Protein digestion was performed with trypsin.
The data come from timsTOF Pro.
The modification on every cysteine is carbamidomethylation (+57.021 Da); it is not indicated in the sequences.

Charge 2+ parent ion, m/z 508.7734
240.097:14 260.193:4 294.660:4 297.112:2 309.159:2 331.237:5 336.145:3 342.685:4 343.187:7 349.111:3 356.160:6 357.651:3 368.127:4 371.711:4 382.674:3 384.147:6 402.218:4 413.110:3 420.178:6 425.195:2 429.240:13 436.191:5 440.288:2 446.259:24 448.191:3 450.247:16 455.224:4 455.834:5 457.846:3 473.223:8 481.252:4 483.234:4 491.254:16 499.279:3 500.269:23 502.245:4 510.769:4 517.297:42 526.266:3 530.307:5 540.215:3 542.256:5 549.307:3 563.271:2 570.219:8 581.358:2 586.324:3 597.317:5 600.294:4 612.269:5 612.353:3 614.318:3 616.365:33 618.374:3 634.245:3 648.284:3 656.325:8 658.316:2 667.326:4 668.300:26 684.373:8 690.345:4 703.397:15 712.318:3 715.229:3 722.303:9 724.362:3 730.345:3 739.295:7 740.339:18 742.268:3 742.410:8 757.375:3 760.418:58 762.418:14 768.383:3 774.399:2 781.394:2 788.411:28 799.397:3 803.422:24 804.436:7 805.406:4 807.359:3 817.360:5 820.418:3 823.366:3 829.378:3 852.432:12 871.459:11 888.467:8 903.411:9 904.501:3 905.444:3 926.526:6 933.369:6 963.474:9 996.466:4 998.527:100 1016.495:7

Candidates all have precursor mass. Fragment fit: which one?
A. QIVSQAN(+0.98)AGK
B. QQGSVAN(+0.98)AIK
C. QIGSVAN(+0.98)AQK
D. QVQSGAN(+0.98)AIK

Best fit: B
Matched b and y ions per candidate: 1 for A, 7 for B, 1 for C and 5 for D.

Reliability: confident
Peak annotations:
- 260.193: y2
- 331.237: y3
- 446.259: y4
- 517.297: y5
- 616.365: y6
- 703.397: y7
- 760.418: y8
- 500.269: y5-NH3
- 742.410: y8-H2O
- 371.711: y8-H2O 2+
- 240.097: b2-NH3
- 384.147: b4-NH3
- 668.300: b7-H2O